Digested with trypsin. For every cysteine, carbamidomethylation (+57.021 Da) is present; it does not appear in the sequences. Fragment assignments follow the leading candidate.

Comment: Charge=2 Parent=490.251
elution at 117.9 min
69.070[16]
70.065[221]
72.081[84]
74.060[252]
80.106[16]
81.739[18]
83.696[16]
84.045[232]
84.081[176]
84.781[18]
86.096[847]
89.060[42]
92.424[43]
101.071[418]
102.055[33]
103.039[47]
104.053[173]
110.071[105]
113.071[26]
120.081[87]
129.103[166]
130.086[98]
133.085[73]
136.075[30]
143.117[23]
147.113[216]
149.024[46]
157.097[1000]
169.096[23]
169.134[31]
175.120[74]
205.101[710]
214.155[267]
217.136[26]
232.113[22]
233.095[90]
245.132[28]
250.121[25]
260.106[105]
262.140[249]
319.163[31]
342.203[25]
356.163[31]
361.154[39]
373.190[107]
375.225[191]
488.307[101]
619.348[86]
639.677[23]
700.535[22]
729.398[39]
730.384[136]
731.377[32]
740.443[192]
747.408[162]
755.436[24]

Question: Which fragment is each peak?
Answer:
- a1, 74.060
- Q-NH3 immonium, 84.045
- K-NH3 immonium, 84.081
- L/I immonium, 86.096
- Q immonium, 101.071
- M immonium, 104.053
- y1-H2O, 129.103
- y1-NH3, 130.086
- y1, 147.113
- a2, 205.101
- int MI-CO, 217.136
- int MQ-CO, 232.113
- b2, 233.095
- int MI, 245.132
- int MQ, 260.106
- y2, 262.140
- int ILD, 342.203
- b3, 361.154
- int QMI, 373.190
- y3, 375.225
- y4, 488.307
- y5, 619.348
- y6-H2O, 729.398
- y6-NH3, 730.384
- y6, 747.408

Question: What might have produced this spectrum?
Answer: TMQMILDK - 0.99

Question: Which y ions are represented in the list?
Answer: y1, y2, y3, y4, y5 and y6.